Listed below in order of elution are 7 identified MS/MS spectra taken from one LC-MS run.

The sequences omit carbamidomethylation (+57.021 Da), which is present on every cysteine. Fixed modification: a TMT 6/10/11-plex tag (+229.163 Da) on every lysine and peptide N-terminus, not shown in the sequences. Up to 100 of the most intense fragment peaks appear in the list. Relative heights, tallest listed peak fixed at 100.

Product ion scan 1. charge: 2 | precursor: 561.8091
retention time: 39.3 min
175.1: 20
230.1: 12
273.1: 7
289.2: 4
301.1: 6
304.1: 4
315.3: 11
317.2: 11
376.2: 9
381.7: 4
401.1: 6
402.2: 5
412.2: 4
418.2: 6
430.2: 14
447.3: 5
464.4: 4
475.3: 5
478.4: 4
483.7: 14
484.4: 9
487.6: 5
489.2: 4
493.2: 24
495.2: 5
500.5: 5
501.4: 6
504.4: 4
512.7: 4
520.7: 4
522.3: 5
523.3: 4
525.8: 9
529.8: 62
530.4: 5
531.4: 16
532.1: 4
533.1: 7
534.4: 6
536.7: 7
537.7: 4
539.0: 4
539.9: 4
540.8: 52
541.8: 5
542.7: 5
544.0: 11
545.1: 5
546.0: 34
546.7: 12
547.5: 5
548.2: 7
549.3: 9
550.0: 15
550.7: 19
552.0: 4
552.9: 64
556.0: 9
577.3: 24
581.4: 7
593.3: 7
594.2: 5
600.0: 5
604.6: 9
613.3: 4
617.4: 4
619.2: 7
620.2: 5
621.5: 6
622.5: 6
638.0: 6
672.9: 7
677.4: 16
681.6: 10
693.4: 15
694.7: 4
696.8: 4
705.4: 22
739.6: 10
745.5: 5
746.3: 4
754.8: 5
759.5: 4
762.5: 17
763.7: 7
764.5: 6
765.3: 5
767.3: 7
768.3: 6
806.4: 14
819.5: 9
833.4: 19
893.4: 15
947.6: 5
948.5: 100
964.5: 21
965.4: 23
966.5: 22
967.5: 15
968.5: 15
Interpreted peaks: y1 +R = 175.1, y4 +GAD = 418.2, y6 +FQ = 693.4, y7 +L = 806.4, b1 +S = 317.2, b2 +L = 430.2, b3 +F = 577.3, b4 +Q = 705.4, b5 +G = 762.5, b6 +A = 833.4, b7 +D = 948.5, y2-NH3 = 273.1, y4-NH3 = 401.1, b2-H2O = 412.2, b5-NH3 = 745.5, a1 = 289.2, a3 = 549.3, a4 = 677.4, precursor-H2O(2+) = 552.9
Putative IDs:
1. SLFQGADR - very strong
Modifications: only the fixed ones; Mass error: +0.4 ppm; Matched intensity: 34%; Backbone bonds with an ion: 7 of 7; Protein's organism: Homo sapiens; Precursor neutral mass: 1121.604 Da; Stretches of unproven order: none

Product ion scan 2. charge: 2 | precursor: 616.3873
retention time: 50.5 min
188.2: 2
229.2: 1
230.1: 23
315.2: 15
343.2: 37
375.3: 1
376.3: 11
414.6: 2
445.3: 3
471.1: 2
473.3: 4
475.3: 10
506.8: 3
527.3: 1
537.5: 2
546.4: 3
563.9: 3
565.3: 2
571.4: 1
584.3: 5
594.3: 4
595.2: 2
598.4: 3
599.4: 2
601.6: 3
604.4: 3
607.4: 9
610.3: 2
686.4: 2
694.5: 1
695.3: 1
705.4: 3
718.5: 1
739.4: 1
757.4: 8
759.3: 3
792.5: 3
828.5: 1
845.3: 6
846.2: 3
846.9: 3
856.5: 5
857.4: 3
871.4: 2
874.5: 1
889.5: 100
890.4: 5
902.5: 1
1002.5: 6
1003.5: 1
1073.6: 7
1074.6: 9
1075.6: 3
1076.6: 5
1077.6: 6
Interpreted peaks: y1 +K = 376.3, y2 +V = 475.3, y3 +E = 604.4, y4 +T = 705.4, y5 +S = 792.5, y6 +P = 889.5, y6(2+) = 445.3, b1 +L = 343.2, b3 +PS = 527.3, b5 +TE = 757.4, b6 +V = 856.5, y6-H2O = 871.4, b4-H2O = 610.3, a1 = 315.2, precursor-H2O(2+) = 607.4, b6+i = 857.4, y6+i = 890.4
Putative IDs:
1. LPSTEVK - strong
2. IPSTEVK - very weak
Modifications: only the fixed ones; Mass error: +0.9 ppm; Matched intensity: 63%; Backbone bonds with an ion: 6 of 6; Precursor neutral mass: 1230.760 Da; Stretches of unproven order: none

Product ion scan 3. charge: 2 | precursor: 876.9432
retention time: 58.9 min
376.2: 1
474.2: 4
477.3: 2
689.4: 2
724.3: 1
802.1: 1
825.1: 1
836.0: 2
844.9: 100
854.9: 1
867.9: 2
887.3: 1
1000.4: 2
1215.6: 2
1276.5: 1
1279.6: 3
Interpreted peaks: y1 +K = 376.2, y2 +T = 477.3, y8 = 1279.6, b2 +ED = 474.2, b4 +YS = 724.3, b5 +Y = 887.3, b6 +I = 1000.4, b8 +M[+15.9949]E = 1276.5, precursor-H2O(2+) = 867.9
Putative IDs:
1. EDYSYIM[+15.9949]ETK - strong
Modifications: oxidation on M7; Mass error: +1.4 ppm; Matched intensity: 14%; Backbone bonds with an ion: 6 of 9; Protein's organism: Homo sapiens; Precursor neutral mass: 1751.872 Da; Stretches of unproven order: E1-D2, Y3-S4, M7-E8

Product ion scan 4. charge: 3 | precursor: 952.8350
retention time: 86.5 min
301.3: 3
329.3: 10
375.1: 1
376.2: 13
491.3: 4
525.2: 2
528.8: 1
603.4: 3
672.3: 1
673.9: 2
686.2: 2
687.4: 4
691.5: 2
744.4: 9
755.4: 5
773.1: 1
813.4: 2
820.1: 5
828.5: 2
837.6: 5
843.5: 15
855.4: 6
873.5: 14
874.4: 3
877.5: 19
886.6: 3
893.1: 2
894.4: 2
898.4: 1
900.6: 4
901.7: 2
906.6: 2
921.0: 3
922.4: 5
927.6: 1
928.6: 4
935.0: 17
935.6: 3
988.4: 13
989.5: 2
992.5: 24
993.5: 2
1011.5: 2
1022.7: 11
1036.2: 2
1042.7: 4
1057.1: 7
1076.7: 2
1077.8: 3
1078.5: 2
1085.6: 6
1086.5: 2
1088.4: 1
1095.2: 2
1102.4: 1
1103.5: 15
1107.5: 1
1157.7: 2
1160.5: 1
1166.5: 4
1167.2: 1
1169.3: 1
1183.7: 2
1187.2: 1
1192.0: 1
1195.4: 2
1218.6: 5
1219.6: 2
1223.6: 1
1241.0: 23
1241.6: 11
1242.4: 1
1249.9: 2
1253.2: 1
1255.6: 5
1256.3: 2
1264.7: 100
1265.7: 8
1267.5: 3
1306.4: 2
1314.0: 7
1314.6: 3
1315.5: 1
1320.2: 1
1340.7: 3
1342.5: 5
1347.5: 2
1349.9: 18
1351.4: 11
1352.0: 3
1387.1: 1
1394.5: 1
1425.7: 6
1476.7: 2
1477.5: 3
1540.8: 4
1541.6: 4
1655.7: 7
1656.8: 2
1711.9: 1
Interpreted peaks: y1 +K = 376.2, y2 +D = 491.3, y4 +PV = 687.4, y5 +G = 744.4, y6 +E = 873.5, y7 +D = 988.4, y8 +D = 1103.5, y9 +D = 1218.6, y10 +E = 1347.5, y11 +E = 1476.7, y14(2+) +PLK = 1022.7, y16(2+) +CQ = 1166.5, y18(2+) +PV = 1264.7, y18(3+) = 843.5, b1 +V = 329.3, b9(2+) = 755.4, b10(2+) +E = 820.1, b11(2+) +D = 877.5, b12(2+) +D = 935.0, b13(2+) +D = 992.5, b14(2+) +E = 1057.1, b17(2+) +GPV = 1183.7, b18(2+) +D = 1241.0, y6-H2O = 855.4, y18-H2O(2+) = 1255.6, a1 = 301.3, y6+i = 874.4, y7+i = 989.5, y9+i = 1219.6
Putative IDs:
1. VPVCQPLKEEDDDEGPVDK - very strong
Modifications: only the fixed ones; Mass error: +0.0 ppm; Matched intensity: 62%; Backbone bonds with an ion: 13 of 18; Protein's organism: Homo sapiens; Precursor neutral mass: 2855.483 Da; Stretches of unproven order: P2-V3, C4-Q5, P6-K8, P16-V17

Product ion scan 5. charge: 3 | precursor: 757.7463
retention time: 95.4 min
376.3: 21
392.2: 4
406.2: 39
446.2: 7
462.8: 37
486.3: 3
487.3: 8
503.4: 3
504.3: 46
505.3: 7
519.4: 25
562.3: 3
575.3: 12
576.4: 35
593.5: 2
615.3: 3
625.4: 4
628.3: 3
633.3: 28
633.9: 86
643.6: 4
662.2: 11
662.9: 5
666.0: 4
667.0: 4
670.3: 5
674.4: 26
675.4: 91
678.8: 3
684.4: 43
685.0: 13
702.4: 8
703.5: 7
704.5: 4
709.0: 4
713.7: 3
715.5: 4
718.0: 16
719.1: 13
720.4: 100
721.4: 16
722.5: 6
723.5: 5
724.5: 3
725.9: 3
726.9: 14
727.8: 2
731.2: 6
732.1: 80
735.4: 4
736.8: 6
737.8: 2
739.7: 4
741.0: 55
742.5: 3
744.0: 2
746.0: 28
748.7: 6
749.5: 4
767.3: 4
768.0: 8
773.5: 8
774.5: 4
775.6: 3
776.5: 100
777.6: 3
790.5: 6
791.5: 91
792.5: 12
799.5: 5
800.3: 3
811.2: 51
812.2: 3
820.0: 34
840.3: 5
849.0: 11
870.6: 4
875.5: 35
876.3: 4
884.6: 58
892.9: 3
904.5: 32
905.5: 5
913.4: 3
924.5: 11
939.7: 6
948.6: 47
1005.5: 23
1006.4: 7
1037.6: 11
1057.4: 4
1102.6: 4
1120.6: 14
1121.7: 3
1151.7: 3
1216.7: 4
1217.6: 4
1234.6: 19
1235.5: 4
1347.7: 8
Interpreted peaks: y1 +K = 376.3, y2 +Q = 504.3, y3 +E = 633.3, y4 +S = 720.4, y5 +A = 791.5, y6 +L = 904.5, y7 +T = 1005.5, y8 +D = 1120.6, y9 +N = 1234.6, y10 +L = 1347.7, y12(2+) +HL = 799.5, y13(2+) +V = 849.0, b2 +TD = 446.2, b3 +E = 575.3, b5(2+) +VH = 406.2, b6 +L = 924.5, b6(2+) = 462.8, b7 +L = 1037.6, b7(2+) = 519.4, b8 +N = 1151.7, b8(2+) = 576.4, b9(2+) +D = 633.9, b10(2+) +T = 684.4, b11(2+) +L = 741.0, b12(2+) +A = 776.5, b13(2+) +S = 820.0, b14(2+) +E = 884.6, b15(2+) +Q = 948.6, y2-H2O = 486.3, y2-NH3 = 487.3, y4-H2O = 702.4, y5-H2O = 773.5, b10-H2O(2+) = 675.4, b11-H2O(2+) = 732.1, b13-H2O(2+) = 811.2, b14-H2O(2+) = 875.5, b4 or y10(2+) = 674.4, y2+i = 505.3, y4+i = 721.4, y5+i = 792.5, y6+i = 905.5, y7+i = 1006.4, y8+i = 1121.7, y9+i = 1235.5
Putative IDs:
1. TDEVHLLNDTLASEQK - very strong
Modifications: only the fixed ones; Mass error: +0.5 ppm; Matched intensity: 82%; Backbone bonds with an ion: 14 of 15; Protein's organism: Homo sapiens; Precursor neutral mass: 2270.217 Da; Stretches of unproven order: T1-D2

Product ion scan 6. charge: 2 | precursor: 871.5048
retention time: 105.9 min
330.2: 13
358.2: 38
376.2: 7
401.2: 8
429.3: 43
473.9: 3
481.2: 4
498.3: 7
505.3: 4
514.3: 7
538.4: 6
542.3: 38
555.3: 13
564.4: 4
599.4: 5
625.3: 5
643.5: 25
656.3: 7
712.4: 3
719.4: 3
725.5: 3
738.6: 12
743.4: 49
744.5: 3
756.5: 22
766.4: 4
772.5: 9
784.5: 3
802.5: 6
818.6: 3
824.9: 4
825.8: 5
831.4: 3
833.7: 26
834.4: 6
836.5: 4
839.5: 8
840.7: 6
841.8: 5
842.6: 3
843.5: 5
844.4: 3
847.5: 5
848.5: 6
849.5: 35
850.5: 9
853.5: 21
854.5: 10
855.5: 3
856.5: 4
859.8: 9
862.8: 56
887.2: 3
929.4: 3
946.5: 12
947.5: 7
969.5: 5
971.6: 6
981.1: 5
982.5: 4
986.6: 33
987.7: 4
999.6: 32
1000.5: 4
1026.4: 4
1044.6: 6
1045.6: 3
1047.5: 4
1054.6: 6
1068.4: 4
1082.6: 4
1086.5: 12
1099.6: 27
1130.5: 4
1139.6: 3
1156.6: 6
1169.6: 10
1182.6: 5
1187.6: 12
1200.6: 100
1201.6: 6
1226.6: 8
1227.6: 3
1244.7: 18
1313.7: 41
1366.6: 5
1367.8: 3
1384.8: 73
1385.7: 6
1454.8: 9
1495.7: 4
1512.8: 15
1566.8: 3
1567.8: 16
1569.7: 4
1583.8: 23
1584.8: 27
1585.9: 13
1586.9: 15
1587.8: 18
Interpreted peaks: y4 = 498.3, y5 +G = 555.3, y6 +T = 656.3, y7 +S = 743.4, y9 +NE = 986.6, y10 +L = 1099.6, y11 +T = 1200.6, y12 +I = 1313.7, y13 +A = 1384.8, b1 +Q = 358.2, b2 +A = 429.3, b3 +I = 542.3, b4 +T = 643.5, b5 +L = 756.5, b7 +NE = 999.6, b8 +S = 1086.5, b9 +T = 1187.6, b10 +G = 1244.7, b12 +PL = 1454.8, b13 +L = 1567.8, y4-NH3 = 481.2, y5-NH3 = 538.4, y7-H2O = 725.5, y9-NH3 = 969.5, y10-NH3 = 1082.6, y11-H2O = 1182.6, b4-H2O = 625.3, b5-H2O = 738.6, b6-NH3 = 853.5, b7-NH3 = 982.5, b9-H2O = 1169.6, b10-H2O = 1226.6, a1 = 330.2, a3 = 514.3, precursor-H2O(2+) = 862.8, y7+i = 744.5, b6-NH3+i = 854.5, y9+i = 987.7, b7+i = 1000.5, y11+i = 1201.6, y13+i = 1385.7
Putative IDs:
1. QAITLNESTGPLLR - very strong
Modifications: only the fixed ones; Mass error: +0.8 ppm; Matched intensity: 66%; Backbone bonds with an ion: 11 of 13; Protein's organism: Homo sapiens; Precursor neutral mass: 1740.995 Da; Stretches of unproven order: N6-E7, P11-L12

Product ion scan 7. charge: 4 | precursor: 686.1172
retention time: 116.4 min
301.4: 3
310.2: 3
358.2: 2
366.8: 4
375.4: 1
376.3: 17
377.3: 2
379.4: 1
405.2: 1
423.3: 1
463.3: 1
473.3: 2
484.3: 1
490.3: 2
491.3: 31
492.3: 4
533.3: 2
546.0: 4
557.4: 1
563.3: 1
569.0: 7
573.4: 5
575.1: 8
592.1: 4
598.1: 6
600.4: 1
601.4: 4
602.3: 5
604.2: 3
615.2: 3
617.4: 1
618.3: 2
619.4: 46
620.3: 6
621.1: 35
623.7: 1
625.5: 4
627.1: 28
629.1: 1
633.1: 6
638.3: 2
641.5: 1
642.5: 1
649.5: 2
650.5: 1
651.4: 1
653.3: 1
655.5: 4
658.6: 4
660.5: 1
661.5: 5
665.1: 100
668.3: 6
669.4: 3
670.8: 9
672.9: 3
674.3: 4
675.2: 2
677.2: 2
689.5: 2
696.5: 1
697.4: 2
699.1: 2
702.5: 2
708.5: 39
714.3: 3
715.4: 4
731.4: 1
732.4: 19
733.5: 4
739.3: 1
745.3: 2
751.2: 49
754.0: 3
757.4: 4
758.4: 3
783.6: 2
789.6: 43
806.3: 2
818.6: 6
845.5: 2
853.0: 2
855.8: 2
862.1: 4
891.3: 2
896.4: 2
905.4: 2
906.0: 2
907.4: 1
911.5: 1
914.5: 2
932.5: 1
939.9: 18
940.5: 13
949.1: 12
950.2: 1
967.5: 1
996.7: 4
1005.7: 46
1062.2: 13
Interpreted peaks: y1 +K = 376.3, y2 +D = 491.3, y3 +Q = 619.4, y4 +L = 732.4, b11(2+) = 754.0, b12(2+) +E = 818.6, b13(2+) +S = 862.1, b15(2+) +SS = 949.1, b16(2+) +L = 1005.7, b16(3+) = 670.8, b17(2+) +L = 1062.2, b17(3+) = 708.5, b18(3+) +Q = 751.2, b19(3+) +D = 789.6, y2-H2O = 473.3, y3-H2O = 601.4, y3-NH3 = 602.3, y4-NH3 = 715.4, b15-H2O(2+) = 939.9, b15-H2O(3+) = 627.1, y1+i = 377.3, y2+i = 492.3, y3+i = 620.3, y4+i = 733.5
Putative IDs:
1. QHRDDLAALQEESSSLLQDK - very strong
Modifications: only the fixed ones; Mass error: -0.0 ppm; Matched intensity: 56%; Backbone bonds with an ion: 8 of 19; Protein's organism: Homo sapiens; Precursor neutral mass: 2740.440 Da; Stretches of unproven order: Q1-E11

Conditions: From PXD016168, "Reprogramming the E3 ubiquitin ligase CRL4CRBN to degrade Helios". This sample is of Homo sapiens origin. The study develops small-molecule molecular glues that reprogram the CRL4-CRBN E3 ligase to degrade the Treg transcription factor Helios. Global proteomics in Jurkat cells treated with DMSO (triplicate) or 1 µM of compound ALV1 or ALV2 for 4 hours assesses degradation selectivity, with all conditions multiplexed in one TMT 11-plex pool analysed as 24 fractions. Sample details: run type: fraction series; strain: Jurkat; material: cells; health: T-cell acute lymphoblastic leukemia cell line; time: 4 hours; tmt channels: vehicle (DMSO) x3, ALV1 1 µM, ALV2 1 µM; fraction: 5. Digestion protease: trypsin. Fragment spectra were generated by CID and measured on Orbitrap Fusion Lumos. MS2 resolution: low (0.5 m/z tolerance).